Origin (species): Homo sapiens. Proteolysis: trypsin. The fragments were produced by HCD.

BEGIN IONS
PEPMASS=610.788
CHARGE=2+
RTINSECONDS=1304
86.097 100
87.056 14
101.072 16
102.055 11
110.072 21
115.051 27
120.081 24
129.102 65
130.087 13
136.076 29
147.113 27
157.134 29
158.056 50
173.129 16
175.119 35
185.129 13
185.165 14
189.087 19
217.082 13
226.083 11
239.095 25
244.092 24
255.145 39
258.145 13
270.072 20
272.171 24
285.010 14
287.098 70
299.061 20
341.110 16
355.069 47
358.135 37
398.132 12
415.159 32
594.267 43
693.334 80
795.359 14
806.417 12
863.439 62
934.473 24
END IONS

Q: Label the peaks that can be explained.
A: 175.119 [y1 +R] | 594.267 [y5] | 693.334 [y6 +V] | 806.417 [y7 +I] | 863.439 [y8 +G] | 934.473 [y9 +A] | 158.056 [b1 +[Carbamyl]-N] | 287.098 [b2 +E] | 358.135 [b3 +A] | 415.159 [b4 +G] | 270.072 [b2-NH3] | 341.110 [b3-NH3] | 398.132 [b4-NH3] | 86.097 [L/I immonium] | 87.056 [N immonium] | 102.055 [E immonium]

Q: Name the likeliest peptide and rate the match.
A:
* [Carbamyl]-NEAGIVSC[Carbamidomethyl]TAR, confident

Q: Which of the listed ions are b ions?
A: b1, b2, b3 and b4.

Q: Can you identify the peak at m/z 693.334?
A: That's y6 at m/z 693.334, in other words the last 6 residues (VSCTAR), charge 1+.

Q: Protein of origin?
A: Myopalladin (MYPN, Q86TC9), residues 1250 to 1260 (other genes whose proteins hold it: 1).

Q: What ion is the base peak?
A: The peak at m/z 86.097 is assigned to L/I immonium, which represents the immonium ion of leucine or isoleucine.